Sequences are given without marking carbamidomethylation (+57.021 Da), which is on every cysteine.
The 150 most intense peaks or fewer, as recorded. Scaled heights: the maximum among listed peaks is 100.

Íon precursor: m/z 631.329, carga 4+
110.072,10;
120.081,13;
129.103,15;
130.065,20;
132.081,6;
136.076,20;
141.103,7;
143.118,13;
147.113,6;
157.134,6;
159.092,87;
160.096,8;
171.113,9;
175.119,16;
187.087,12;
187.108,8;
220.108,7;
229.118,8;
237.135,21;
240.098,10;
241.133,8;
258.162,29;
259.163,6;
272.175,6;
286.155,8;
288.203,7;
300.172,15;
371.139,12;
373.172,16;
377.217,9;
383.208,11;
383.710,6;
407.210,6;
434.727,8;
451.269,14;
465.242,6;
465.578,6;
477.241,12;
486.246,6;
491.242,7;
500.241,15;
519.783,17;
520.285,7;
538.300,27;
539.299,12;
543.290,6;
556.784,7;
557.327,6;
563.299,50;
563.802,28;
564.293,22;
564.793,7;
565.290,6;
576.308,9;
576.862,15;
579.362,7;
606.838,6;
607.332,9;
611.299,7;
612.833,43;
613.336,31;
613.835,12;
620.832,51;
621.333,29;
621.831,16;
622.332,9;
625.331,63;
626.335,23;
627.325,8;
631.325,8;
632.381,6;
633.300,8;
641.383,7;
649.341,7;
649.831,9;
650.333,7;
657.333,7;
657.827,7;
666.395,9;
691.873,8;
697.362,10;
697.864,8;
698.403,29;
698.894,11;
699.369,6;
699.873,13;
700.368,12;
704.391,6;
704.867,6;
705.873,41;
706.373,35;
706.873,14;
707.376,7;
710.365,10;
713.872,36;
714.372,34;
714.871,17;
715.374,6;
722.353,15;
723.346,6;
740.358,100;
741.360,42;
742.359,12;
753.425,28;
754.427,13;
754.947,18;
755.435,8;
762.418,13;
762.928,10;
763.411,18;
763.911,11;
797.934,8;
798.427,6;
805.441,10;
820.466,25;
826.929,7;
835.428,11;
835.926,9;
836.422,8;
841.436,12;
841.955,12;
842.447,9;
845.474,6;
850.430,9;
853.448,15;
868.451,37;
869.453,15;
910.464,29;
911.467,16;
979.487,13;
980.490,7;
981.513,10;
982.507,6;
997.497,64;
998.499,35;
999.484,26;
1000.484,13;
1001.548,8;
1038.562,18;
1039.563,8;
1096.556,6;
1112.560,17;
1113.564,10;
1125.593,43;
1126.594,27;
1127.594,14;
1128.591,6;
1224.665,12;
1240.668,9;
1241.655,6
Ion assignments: 110.072 is imm(H); 136.076 is imm(Y); 143.118 is int(GL-CO); 159.092 is imm(W); 160.096 is imm(W) M+1; 171.113 is int(GL); 175.119 is y1; 187.108 is int(VS); 229.118 is int(LD); 237.135 is int(VH); 258.162 is int(WV-CO); 259.163 is int(WV-CO) M+1; 272.175 is int(LW-CO); 286.155 is int(WV); 288.203 is y2; 300.172 is int(LW); 373.172 is int(SGLD); 451.269 is y3; 520.285 is y4-H2O; 538.300 is y4; 539.299 is y4 M+1; 564.293 is b10(2+); 564.793 is b10(2+) M+1; 565.290 is b10(2+) M+2; 620.832 is b11(2+); 621.333 is b11(2+) M+1; 621.831 is b11(2+) M+2; 622.332 is b11(2+) M+3; 625.331 is y5; 626.335 is y5 M+1; 631.325 is p(4+); 704.867 is b12-H2O(2+); 713.872 is b12(2+); 714.372 is b12(2+) M+1; 714.871 is b12(2+) M+2; 715.374 is b12(2+) M+3; 740.358 is y6; 741.360 is y6 M+1; 742.359 is y6 M+2; 763.411 is b13(2+); 763.911 is b13(2+) M+1; 835.428 is b15(2+); 835.926 is b15(2+) M+1; 836.422 is b15(2+) M+2; 841.436 is p(3+); 853.448 is y7; 910.464 is y8; 911.467 is y8 M+1; 979.487 is y9-H2O; 980.490 is y9-H2O M+1; 997.497 is y9; 998.499 is y9 M+1; 1096.556 is y10; 1240.668 is b11
Putative IDs:
- KVHMKDVMSALWVSGLDSSYLR, 0.99
Mods: none; Molecular formula: C112H180N30O32S2; Calculated monoisotopic mass: 2521.2821 Da; Protein's organism: Homo sapiens; Observed mass: 2521.287 Da

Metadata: Source organism: Homo sapiens. Digestion protease: trypsin. Fragmentation | HCD.